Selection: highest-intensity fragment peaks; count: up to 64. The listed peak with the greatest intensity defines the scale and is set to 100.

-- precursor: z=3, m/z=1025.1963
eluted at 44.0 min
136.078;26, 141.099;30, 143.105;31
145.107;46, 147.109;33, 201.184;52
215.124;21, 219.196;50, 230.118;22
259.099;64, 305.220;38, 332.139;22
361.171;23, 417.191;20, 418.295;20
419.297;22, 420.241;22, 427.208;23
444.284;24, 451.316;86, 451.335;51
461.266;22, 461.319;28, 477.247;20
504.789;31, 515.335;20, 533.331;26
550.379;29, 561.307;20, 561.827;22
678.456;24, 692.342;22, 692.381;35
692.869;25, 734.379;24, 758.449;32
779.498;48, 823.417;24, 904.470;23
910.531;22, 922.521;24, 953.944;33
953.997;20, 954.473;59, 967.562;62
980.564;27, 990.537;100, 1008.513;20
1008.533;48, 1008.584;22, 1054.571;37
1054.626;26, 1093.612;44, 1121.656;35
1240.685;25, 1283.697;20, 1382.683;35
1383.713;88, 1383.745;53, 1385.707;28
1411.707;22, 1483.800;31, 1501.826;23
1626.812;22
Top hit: (itraq8)-RAPEYSLFDTC(cam)FDLSGMTQVK(itraq8), secure
Formula: C122[13C]14H213N33[15N]2O41S2
Monoisotopic mass: 3072.5510 Da
Mass error: +5.2 ppm
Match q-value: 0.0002
Protein: Peptidase A1 domain-containing protein (Ahy_B02g057577, A0A445ACL8)
Neutral mass: 3072.567 Da
Assignments:
136.078;26 <imm(Y)>, 141.099;30 <unknown>, 143.105;31 <unknown>
145.107;46 <unknown>, 147.109;33 <unknown>, 201.184;52 <unknown>
215.124;21 <unknown>, 219.196;50 <unknown>, 230.118;22 <unknown>
259.099;64 <unknown>, 305.220;38 <unknown>, 332.139;22 <unknown>
361.171;23 <unknown>, 417.191;20 <unknown>, 418.295;20 <unknown>
419.297;22 <unknown>, 420.241;22 <unknown>, 427.208;23 <unknown>
444.284;24 <unknown>, 451.316;86 <y1>, 451.335;51 <unknown>
461.266;22 <b5^2>, 461.319;28 <b1>, 477.247;20 <unknown>
504.789;31 <unknown>, 515.335;20 <unknown>, 533.331;26 <unknown>
550.379;29 <y2>, 561.307;20 <b7^2>, 561.827;22 <unknown>
678.456;24 <y3>, 692.342;22 <unknown>, 692.381;35 <unknown>
692.869;25 <unknown>, 734.379;24 <b10-17^2>, 758.449;32 <b4>
779.498;48 <y4>, 823.417;24 <unknown>, 904.470;23 <b5-17>
910.531;22 <y5>, 922.521;24 <unknown>, 953.944;33 <b13^2>
953.997;20 <unknown>, 954.473;59 <unknown>, 967.562;62 <y6>
980.564;27 <unknown>, 990.537;100 <b6-18>, 1008.513;20 <unknown>
1008.533;48 <b6>, 1008.584;22 <unknown>, 1054.571;37 <y7>
1054.626;26 <unknown>, 1093.612;44 <unknown>, 1121.656;35 <unknown>
1240.685;25 <unknown>, 1283.697;20 <unknown>, 1382.683;35 <unknown>
1383.713;88 <b9>, 1383.745;53 <unknown>, 1385.707;28 <unknown>
1411.707;22 <unknown>, 1483.800;31 <unknown>, 1501.826;23 <unknown>
1626.812;22 <b11-18>

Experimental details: Taxon: Arachis hypogaea. Recorded for this sample: run type: fraction series; material: shell; extract: high-pH reversed-phase peptide fraction; itraq channels: mixed treatment conditions. The protease used was trypsin. Source instrument: TripleTOF 5600.